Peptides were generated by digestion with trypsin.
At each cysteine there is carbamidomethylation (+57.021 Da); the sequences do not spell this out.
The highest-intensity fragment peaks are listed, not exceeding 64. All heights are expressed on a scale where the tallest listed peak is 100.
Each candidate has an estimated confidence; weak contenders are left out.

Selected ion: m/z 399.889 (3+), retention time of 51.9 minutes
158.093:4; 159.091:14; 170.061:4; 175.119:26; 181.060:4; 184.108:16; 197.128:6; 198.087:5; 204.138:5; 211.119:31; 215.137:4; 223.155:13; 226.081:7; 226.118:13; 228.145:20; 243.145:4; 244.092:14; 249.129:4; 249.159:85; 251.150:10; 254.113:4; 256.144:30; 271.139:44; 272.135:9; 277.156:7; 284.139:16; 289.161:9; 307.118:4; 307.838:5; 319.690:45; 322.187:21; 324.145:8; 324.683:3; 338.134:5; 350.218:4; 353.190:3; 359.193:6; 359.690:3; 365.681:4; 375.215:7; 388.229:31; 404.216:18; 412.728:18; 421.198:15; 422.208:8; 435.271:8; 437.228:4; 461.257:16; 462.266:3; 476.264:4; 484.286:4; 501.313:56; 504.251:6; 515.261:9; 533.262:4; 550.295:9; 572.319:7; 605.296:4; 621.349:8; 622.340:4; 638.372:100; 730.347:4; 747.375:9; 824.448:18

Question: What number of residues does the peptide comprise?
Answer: Residues: 9.

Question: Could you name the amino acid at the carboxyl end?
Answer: Arginine, R.

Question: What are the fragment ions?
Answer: 158.093 -> y1-NH3 | 159.091 -> immonium W | 175.119 -> y1 | 223.155 -> HI-CO internal | 249.159 -> a2 | 251.150 -> HI internal | 256.144 -> PW-CO internal | 272.135 -> y2-NH3 | 277.156 -> b2 | 284.139 -> PW internal | 289.161 -> y2 | 307.838 -> y7+++ | 319.690 -> y5++ | 324.145 -> WH internal | 350.218 -> HIV internal | 388.229 -> y3 | 404.216 -> y6-NH3++ | 412.728 -> y6++ | 421.198 -> PWH internal | 437.228 -> WHI internal | 461.257 -> y7++ | 484.286 -> y4-NH3 | 501.313 -> y4 | 621.349 -> y5-NH3 | 638.372 -> y5 | 824.448 -> y6

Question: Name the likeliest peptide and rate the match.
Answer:
  YIPWHIVNR, 99%